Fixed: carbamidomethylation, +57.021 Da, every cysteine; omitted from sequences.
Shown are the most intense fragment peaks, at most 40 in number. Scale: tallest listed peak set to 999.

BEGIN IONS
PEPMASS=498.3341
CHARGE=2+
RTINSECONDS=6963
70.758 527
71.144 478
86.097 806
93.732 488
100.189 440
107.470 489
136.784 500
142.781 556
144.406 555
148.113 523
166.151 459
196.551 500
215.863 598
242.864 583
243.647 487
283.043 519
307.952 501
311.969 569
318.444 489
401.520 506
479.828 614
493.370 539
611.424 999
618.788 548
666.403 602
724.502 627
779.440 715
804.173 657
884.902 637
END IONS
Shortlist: {"TGLILLPLR": "90%"}
Molecular formula: C47H86N12O11 | Mass error: -0.3 ppm | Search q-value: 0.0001 | Organism: Sparus aurata | Order taken from the database: T1-L3, P7-R9
Explained peaks:
86.097 immonium L/I
611.424 b6
724.502 y6

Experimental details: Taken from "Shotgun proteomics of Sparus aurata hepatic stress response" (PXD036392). Derived from Sparus aurata. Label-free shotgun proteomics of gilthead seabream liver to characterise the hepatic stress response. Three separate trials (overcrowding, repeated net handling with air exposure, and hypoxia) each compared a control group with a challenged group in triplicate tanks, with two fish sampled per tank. Experimental condition: material: liver; trial: overcrowding; time: 54 days. Cleaved with trypsin. Tandem mass spectra were obtained on Q Exactive.